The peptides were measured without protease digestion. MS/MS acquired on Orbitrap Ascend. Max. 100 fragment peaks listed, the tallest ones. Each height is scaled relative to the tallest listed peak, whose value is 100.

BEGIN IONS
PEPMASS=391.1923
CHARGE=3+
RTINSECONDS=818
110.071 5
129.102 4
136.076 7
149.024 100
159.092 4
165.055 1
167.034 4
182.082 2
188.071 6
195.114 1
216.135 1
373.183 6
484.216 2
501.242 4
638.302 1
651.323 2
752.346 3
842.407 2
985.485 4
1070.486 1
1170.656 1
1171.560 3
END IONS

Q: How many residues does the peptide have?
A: 9 residues long.

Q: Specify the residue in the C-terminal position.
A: It is tryptophan (W).

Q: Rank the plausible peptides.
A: RTDQHNSKW
Confidence: 99%
Other candidates: -

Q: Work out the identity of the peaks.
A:
* 110.071 = imm H
* 159.092 = imm W
* 373.183 = b(3)+
* 484.216 = b(4)-NH3+
* 501.242 = b(4)+
* 638.302 = b(5)+
* 752.346 = b(6)+
* 1171.560 = precursor+

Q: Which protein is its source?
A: Semaphorin-3C (SEMA3C, Q99985), residues 209 to 217.

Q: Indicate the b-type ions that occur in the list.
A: b3, b4, b5 and b6.

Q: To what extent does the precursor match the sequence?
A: The m/z calculates to 391.1916, so the error is +1.7 ppm.